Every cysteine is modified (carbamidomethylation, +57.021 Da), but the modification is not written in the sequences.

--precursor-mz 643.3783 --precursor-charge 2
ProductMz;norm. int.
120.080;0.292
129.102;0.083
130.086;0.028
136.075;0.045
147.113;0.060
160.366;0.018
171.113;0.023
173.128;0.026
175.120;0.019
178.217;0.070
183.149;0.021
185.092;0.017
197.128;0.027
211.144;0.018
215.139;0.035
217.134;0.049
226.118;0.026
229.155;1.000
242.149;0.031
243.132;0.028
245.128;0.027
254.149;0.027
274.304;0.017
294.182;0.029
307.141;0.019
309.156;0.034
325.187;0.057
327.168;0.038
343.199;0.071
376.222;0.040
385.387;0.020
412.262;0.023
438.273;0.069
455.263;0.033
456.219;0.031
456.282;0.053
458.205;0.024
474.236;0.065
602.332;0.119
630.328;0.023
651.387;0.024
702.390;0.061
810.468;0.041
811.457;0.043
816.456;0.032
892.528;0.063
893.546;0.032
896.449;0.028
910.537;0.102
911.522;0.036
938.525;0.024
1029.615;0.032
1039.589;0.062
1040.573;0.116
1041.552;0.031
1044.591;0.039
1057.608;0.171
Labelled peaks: 229.155 = y2 +PL, 376.222 = y3 +F, 702.390 = y6 +PQT, 242.149 = b3 +AGL, 343.199 = b4 +T, 456.282 = b5 +L, 910.537 = b9, 1057.608 = b10 +F, 211.144 = y2-H2O, 325.187 = b4-H2O, 438.273 = b5-H2O, 892.528 = b9-H2O, 1039.589 = b10-H2O, 1040.573 = b10-NH3, 1029.615 = a10, 171.113 = internal-GL, 197.128 = internal-LT-H2O, 215.139 = internal-LT, 217.134 = internal-FP-CO, 226.118 = internal-PQ, 245.128 = internal-FP, 309.156 = internal-PQT-H2O, 327.168 = internal-PQT, 455.263 = internal-KPQT, 474.236 = internal-PQTF, 120.080 = immonium F
Sequences that fit:
1. AGLTLKPQTFPL 0.99
Calculated monoisotopic mass: 1284.7442 Da | Precursor error: -1.7 ppm | Share of listed intensity explained: 71% | Bond coverage: 6 of 11 | Measured neutral mass: 1284.742 Da | Residues the ladder does not order: A1-L3, P7-T9, P11-L12

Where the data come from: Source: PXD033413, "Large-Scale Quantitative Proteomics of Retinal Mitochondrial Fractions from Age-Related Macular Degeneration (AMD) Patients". Species: Homo sapiens. The protease used was trypsin. The mass spectrometer used for acquisition was Orbitrap Fusion Lumos.